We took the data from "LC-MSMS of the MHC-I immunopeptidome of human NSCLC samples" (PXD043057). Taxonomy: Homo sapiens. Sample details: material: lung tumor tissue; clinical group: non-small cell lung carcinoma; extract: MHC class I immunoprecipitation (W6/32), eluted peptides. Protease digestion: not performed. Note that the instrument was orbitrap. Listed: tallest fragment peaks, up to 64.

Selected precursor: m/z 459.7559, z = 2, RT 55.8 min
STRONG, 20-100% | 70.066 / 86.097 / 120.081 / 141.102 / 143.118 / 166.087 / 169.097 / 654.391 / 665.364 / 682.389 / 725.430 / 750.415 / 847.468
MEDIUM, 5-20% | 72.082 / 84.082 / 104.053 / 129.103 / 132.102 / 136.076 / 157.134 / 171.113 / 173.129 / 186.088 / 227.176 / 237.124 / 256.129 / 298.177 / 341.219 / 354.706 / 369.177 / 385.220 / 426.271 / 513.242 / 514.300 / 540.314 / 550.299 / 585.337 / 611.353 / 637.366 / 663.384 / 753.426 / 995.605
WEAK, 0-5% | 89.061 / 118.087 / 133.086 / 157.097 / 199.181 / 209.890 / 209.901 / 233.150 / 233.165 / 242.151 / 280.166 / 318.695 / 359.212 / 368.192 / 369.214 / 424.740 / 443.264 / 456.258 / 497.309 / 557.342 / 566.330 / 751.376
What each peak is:
70.07,P immonium
84.08,K-NH3 immonium
86.10,L/I immonium
120.08,F immonium
141.10,a2
166.09,y1
169.10,b2
186.09,int NA
237.12,y2
256.13,b3
280.17,int PSL-H2O
298.18,int PSL
341.22,a4
369.21,b4
385.22,int KNAA
426.27,int PSLK
443.26,int SLKN
497.31,b5
540.31,int PSLKN
550.30,y5
611.35,b6
654.39,a7
663.38,y6
665.36,b7-NH3
682.39,b7
725.43,a8
750.42,y7
753.43,b8
847.47,y8
Top candidate: APSLKNAAF, high, 99%
Modifications: none; Chemical formula: C42H67N11O12; Calculated mass: 917.4971 Da; Precursor mass error: +0.2 ppm; Bonds covered: 8 of 8; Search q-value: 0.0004; Protein match: ATP synthase peripheral stalk subunit b, mitochondrial (ATP5PB, P24539); Protein's organism: Homo sapiens; Neutral mass: 917.497 Da